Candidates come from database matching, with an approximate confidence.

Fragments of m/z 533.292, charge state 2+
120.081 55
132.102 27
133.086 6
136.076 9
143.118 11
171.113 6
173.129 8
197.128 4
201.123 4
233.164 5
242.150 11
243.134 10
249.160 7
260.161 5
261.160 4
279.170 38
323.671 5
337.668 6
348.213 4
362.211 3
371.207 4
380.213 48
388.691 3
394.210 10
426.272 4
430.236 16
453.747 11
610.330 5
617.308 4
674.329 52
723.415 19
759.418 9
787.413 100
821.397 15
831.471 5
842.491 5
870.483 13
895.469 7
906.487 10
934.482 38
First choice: GLARM[Oxidation]ELFL
Match confidence: 0.99
Mods: oxidation on M5
Monoisotopic mass: 1064.5689 Da
Share of listed intensity explained: 72%
Measured neutral mass: 1064.569 Da
Residues the ladder does not order: G1-L2, R4-E6
Annotation:
132.102  y1
279.170  y2
895.469  y7
171.113  b2
242.150  b3
674.329  b6
337.668  b6++
787.413  b7
394.210  b7++
934.482  b8
261.160  y2-H2O
831.471  y7-CH4SO
610.330  b6-CH4SO
723.415  b7-CH4SO
870.483  b8-CH4SO
143.118  a2
759.418  a7
906.487  a8
243.134  internal-EL
120.081  Imm-F

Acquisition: The specimen is from Homo sapiens. Sample details: extract: HLA-I bound peptides (immunoprecipitation). The peptides were analyzed without enzymatic digestion. Instrument = Orbitrap Fusion Lumos; fragmentation = HCD.